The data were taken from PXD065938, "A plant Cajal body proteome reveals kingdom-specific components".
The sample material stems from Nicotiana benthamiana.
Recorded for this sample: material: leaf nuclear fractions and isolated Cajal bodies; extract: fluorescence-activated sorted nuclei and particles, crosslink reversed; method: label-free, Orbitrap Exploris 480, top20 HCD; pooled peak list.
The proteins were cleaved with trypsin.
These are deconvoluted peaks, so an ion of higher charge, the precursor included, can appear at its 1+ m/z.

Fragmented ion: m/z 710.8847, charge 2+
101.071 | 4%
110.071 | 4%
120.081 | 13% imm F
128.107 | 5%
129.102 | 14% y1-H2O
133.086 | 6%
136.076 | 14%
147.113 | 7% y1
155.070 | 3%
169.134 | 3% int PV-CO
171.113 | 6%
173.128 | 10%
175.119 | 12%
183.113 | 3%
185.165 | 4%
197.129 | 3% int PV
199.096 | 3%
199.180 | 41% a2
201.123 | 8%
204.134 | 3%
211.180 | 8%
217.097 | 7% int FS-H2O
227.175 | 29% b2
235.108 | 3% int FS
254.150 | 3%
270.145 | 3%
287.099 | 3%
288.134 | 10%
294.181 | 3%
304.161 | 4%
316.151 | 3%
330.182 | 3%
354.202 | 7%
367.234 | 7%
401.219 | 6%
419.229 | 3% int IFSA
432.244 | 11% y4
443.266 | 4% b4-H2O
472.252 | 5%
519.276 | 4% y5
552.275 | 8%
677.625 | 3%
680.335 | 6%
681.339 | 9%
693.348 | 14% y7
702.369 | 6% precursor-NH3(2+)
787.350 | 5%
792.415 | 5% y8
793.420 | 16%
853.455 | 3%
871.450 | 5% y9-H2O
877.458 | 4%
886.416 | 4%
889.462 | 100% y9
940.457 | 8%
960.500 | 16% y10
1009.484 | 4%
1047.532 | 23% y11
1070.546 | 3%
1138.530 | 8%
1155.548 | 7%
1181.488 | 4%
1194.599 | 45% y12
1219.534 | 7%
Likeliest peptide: IIFSAPVSSSPTSK
Estimated confidence: 0.99
Modified residues: none
Chemical formula: C64H105N15O21
Calculated monoisotopic mass: 1419.7609 Da
Precursor mass error: -4.3 ppm
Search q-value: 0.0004
Source protein: SAC3 family protein A isoform X1 (LOC107781834, A0A1S3Z148)
Measured neutral mass: 1419.755 Da